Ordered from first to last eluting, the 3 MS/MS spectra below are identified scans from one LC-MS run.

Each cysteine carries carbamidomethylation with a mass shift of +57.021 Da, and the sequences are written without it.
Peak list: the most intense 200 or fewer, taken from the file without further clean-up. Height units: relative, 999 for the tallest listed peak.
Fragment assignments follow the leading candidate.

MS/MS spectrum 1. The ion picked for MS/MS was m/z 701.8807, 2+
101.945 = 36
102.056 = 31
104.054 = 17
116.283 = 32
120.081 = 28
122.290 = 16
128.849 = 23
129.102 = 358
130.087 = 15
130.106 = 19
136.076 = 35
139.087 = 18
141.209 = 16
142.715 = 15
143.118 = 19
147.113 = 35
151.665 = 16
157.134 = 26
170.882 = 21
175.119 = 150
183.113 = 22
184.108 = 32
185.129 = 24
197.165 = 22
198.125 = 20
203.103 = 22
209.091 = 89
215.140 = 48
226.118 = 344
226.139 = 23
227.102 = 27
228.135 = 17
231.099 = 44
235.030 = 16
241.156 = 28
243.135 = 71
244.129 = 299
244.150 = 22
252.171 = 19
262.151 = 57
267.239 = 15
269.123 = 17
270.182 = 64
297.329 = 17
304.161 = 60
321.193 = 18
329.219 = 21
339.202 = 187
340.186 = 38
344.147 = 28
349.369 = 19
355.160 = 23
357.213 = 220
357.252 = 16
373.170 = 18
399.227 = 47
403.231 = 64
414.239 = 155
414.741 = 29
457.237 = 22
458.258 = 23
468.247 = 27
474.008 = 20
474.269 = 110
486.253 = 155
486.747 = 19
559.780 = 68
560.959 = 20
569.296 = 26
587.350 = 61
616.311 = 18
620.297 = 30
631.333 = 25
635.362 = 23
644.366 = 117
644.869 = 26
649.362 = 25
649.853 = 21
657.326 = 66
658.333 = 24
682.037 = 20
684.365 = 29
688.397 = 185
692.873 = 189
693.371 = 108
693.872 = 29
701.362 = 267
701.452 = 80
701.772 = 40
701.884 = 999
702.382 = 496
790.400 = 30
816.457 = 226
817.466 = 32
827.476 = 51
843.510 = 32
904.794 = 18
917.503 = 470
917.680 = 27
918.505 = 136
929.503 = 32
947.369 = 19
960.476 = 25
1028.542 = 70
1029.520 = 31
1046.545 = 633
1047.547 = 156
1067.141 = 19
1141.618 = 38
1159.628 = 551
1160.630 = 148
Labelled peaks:
175.119: y1 +R
304.161: y2 +E
403.231: y3 +V
474.269: y4 +A
587.350: y5 +L
688.397: y6 +T
816.457: y7 +Q
917.503: y8 +T
1046.545: y9 +E
1159.628: y10 +L
644.366: y11++ +K
244.129: b2 +DK
357.213: b3 +L
486.253: b4 +E
457.237: y4-NH3
1028.542: y9-H2O
1029.520: y9-NH3
1141.618: y10-H2O
635.362: y11-H2O++
226.118: b2-H2O
227.102: b2-NH3
339.202: b3-H2O
340.186: b3-NH3
468.247: b4-H2O
569.296: b5-H2O
329.219: a3
458.258: a4
692.873: precursor-H2O++
701.884: precursor++
157.134: int(LA-CO)
185.129: int(LA)
203.103: int(ET-CO)
215.140: int(TL)
231.099: int(ET)
243.135: int(LE)
102.056: immonium E
644.869: y11++ 13C
693.371: precursor-H2O++ 13C
693.872: precursor-H2O++ 13C2
702.382: precursor++ 13C
817.466: y7 13C
918.505: y8 13C
1047.547: y9 13C
1160.630: y10 13C
Suggested sequence: DKLETQTLAVER
Confidence: 99%
Modified residues: none
Backbone bonds with an ion: 11 of 11
Order taken from the database: none

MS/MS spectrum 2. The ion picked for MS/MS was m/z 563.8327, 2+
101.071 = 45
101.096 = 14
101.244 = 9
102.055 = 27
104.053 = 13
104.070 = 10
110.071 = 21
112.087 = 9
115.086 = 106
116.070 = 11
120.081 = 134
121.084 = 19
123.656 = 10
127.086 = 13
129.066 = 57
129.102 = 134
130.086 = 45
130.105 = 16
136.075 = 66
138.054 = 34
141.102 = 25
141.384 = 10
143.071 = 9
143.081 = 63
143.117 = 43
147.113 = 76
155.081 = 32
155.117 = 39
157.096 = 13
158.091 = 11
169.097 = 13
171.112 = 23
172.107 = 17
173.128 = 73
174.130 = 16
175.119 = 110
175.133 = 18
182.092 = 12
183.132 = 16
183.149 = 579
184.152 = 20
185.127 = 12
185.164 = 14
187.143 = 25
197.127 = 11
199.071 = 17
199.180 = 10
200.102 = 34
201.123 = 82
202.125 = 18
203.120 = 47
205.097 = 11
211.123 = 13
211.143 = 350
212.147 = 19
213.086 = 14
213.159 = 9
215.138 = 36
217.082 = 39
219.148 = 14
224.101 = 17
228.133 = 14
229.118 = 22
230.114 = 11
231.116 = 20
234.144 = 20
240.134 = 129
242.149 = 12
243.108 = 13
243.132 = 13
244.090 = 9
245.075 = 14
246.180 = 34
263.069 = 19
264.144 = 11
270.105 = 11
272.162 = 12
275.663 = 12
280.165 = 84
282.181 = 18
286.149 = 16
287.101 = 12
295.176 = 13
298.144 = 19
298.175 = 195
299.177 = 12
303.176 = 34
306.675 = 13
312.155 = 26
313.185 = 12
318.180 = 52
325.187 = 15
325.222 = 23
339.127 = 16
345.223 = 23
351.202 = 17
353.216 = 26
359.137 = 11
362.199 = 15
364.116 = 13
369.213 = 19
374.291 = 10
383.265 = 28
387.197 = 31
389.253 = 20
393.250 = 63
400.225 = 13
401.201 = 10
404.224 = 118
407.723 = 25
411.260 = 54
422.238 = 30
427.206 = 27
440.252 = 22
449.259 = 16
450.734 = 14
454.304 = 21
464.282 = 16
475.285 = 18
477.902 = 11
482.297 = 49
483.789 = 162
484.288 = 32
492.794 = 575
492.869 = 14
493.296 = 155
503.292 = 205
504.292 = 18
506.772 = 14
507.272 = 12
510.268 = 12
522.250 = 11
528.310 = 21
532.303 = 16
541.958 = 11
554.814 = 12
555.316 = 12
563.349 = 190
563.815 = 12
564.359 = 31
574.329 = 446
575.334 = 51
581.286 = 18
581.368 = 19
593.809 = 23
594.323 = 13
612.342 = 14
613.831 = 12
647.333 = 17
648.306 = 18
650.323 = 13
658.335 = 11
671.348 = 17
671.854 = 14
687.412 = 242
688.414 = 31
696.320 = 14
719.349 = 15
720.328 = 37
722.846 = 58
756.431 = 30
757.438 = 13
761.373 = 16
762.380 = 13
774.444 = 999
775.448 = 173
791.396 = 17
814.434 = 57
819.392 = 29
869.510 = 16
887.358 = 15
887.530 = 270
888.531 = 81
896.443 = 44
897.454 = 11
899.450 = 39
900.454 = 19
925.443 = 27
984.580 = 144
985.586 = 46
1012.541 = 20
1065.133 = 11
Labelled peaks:
175.119: y1 +R
303.176: y2 +Q
404.224: y3 +T
503.292: y4 +V
574.329: y5 +A
687.412: y6 +L
774.444: y7 +S
887.530: y8 +L
984.580: y9 +P
492.794: y9++
528.310: y10++ +A
143.081: b2 +AA
240.134: b3 +P
353.216: b4 +L
440.252: b5 +S
158.091: y1-NH3
286.149: y2-NH3
387.197: y3-NH3
756.431: y7-H2O
869.510: y8-H2O
483.789: y9-H2O++
422.238: b5-H2O
115.086: a2
325.222: a4
141.102: int(AP-CO)
143.117: int(AV-CO)
169.097: int(AP)
171.112: int(AV)
173.128: int(LS-CO)
183.149: int(PL-CO)
185.127: int(LA)
201.123: int(LS)
211.143: int(PL)
230.114: int(TQ)
272.162: int(SLA)
280.165: int(PLS-H2O)
282.181: int(APL)
298.175: int(PLS)
369.213: int(APLS)
411.260: int(PLSL)
482.297: int(PLSLA)
581.368: int(PLSLAV)
101.071: immonium Q
112.087: immonium R-NH3
174.130: int(LS-CO) 13C
184.152: int(PL-CO) 13C
202.125: int(LS) 13C
212.147: int(PL) 13C
299.177: int(PLS) 13C
484.288: y9-H2O++ 13C
493.296: y9++ 13C
504.292: y4 13C
575.334: y5 13C
688.414: y6 13C
757.438: y7-H2O 13C
775.448: y7 13C
888.531: y8 13C
985.586: y9 13C
Suggested sequence: AAPLSLAVTQR
Confidence: 99%
Modified residues: none
Backbone bonds with an ion: 10 of 10
Order taken from the database: none

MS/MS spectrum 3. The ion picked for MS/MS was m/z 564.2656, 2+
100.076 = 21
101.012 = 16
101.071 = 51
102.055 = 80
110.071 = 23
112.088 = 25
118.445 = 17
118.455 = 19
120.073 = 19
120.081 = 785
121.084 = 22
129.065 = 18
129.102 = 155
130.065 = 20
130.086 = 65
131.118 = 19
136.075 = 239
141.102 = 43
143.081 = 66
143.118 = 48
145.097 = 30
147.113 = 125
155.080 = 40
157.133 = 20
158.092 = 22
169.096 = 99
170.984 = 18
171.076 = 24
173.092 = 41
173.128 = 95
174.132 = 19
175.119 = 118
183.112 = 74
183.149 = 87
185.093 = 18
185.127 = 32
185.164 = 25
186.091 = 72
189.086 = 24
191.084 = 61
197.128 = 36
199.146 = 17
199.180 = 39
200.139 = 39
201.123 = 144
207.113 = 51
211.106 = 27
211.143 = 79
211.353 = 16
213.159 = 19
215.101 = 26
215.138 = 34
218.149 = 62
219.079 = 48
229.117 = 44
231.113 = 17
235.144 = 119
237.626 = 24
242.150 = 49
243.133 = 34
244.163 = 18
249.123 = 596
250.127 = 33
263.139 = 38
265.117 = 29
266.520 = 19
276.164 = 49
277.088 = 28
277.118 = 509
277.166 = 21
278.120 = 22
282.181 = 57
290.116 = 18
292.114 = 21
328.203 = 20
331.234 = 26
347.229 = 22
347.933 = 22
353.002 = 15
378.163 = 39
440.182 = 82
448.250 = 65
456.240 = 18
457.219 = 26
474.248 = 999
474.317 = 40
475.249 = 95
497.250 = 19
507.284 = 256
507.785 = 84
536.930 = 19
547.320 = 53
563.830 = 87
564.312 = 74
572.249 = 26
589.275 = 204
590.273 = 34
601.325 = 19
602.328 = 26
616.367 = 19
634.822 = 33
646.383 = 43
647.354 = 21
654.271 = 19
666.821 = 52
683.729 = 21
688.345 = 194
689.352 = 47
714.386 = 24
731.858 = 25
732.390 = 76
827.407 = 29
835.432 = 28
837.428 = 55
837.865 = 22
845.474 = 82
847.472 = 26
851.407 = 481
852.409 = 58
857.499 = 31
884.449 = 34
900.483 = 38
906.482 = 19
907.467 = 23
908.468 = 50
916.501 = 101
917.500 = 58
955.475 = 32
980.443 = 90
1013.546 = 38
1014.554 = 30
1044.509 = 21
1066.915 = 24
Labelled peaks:
175.119: y1 +R
474.248: y4 +PAM
237.626: y4++
589.275: y5 +D
688.345: y6 +V
851.407: y7 +Y
980.443: y8 +E
277.118: b2 +FE
440.182: b3 +Y
654.271: b5 +VD
158.092: y1-NH3
456.240: y4-H2O
457.219: y4-NH3
229.117: y4-NH3++
572.249: y5-NH3
249.123: a2
141.102: int(PA-CO)
169.096: int(PA)
215.101: int(VD)
235.144: int(YV-CO)
263.139: int(YV)
378.163: int(YVD)
102.055: immonium E
112.088: immonium R-NH3
120.081: immonium F
136.075: immonium Y
121.084: immonium F 13C
250.127: a2 13C
278.120: b2 13C
475.249: y4 13C
590.273: y5 13C
689.352: y6 13C
852.409: y7 13C
Suggested sequence: FEYVDPAMR
Confidence: 99%
Modified residues: none
Backbone bonds with an ion: 6 of 8
Protein match: DUF7906 domain-containing protein (AXG93_745s1040, A0A176VSH4)
Residues: 349-357
Species: Marchantia polymorpha
Order taken from the database: P6-M8

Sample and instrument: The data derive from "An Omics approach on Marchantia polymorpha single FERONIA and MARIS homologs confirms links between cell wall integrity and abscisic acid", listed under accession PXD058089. The sample was obtained from Marchantia polymorpha. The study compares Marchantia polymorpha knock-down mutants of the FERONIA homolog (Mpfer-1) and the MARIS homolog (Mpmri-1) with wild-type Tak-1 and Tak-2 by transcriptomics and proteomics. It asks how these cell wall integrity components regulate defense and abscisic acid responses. Conditions of this sample: run type: fraction series; material: thallus with rhizoids; pooled conditions: Tak-1, Tak-2, Mpfer-1, Mpmri-1; extract: strong cation exchange fractionation; fraction: SCX fraction 6. Digestion enzyme: trypsin. The instrument was Q Exactive Plus, and the fragmentation method was HCD.